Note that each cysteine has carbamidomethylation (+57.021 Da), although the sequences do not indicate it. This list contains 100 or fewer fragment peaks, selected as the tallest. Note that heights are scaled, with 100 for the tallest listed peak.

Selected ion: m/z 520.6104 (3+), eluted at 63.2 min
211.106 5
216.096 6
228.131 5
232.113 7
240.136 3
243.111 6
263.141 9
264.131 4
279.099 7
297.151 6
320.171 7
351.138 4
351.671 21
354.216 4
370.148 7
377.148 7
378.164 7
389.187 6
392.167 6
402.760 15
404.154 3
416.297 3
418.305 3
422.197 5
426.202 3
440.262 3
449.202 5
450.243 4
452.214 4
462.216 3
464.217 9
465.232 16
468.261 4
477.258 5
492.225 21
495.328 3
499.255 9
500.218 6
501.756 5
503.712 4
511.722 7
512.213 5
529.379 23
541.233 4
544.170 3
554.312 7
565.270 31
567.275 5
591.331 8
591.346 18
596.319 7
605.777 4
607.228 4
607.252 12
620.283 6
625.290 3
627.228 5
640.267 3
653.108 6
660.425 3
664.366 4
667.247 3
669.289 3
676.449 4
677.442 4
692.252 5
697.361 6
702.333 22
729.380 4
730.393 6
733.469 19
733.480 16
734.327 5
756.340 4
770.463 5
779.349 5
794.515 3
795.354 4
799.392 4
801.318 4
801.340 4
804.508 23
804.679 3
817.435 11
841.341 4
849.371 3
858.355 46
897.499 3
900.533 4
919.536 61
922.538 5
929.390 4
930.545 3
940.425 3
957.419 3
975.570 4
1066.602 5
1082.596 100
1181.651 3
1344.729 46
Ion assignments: 1082.596 is y9, 919.536 is y8, 1344.729 is y11, 804.508 is y7, 529.379 is y4, 733.469 is y6, 402.760 is y7^2, 591.331 is y10^2, 378.164 is VYD internal, 216.096 is b2, 449.202 is VYDA internal, 676.449 is y5, 426.202 is YVY internal, 416.297 is y3, 1181.651 is y10
First choice: SQYVYDAGFIKLR - 99%
PTMs: none
Formula: C73H110N18O20
Calculated monoisotopic mass: 1558.8144 Da
Precursor mass error: -3.2 ppm
Cleavages seen: 9 of 12
Taxon: Flavobacterium johnsoniae
Residues the ladder does not order: S1-Q2, K11-R13

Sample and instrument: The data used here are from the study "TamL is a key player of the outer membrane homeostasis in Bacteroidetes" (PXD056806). Sample: Flavobacterium johnsoniae. Conditions of this sample: medium: CYE medium. The proteins had been digested by trypsin. Measured on timsTOF Pro.